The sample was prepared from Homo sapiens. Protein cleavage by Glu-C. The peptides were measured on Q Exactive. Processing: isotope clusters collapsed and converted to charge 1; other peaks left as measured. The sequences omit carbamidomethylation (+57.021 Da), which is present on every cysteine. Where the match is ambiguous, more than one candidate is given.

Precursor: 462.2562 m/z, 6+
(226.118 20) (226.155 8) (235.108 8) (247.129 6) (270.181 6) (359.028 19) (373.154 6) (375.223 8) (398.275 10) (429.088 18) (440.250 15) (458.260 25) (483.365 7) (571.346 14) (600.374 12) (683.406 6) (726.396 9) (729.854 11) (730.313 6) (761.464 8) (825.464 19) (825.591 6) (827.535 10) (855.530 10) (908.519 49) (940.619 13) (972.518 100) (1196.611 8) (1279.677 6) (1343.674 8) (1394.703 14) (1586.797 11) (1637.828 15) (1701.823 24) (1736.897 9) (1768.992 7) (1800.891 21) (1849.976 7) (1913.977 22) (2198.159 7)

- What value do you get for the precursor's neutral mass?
  Take the m/z, subtract 1.00728, multiply what remains by 6, and you get 2767.494 Da.

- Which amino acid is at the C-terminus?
  E (glutamate).

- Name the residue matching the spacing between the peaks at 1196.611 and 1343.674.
  The distance between the peaks is 147.063, which fits the residue mass of phenylalanine (F), 147.068.

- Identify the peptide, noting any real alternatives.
  DTKLIKGVIVDKDFSHPQM(+15.99)PKKVE (prob. 99%)

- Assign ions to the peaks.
  y2 = 247.13, y3 = 375.22, y5 = 600.37, y8 = 972.52, y10 = 1196.61, y11 = 1343.67, y12²⁺ = 729.85, y13 = 1586.80, y14 = 1701.82, y15 = 1800.89, y16 = 1913.98, y19 = 2198.16, b4 = 458.26, b5 = 571.35, b8 = 855.53, y6-CH4SO = 683.41, y8-CH4SO = 908.52, y11-CH4SO = 1279.68, y12-CH4SO = 1394.70, y14-CH4SO = 1637.83, y15-CH4SO = 1736.90, y16-CH4SO = 1849.98, b4-H2O = 440.25, a8 = 827.54, internal PQ = 226.12, internal PK = 226.16, internal FS = 235.11, internal GVI = 270.18, internal PQM(+15.99) = 373.15, internal IKGV = 398.28, internal KLIK = 483.37, internal PQM(+15.99)PKK = 726.40

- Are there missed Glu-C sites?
  No.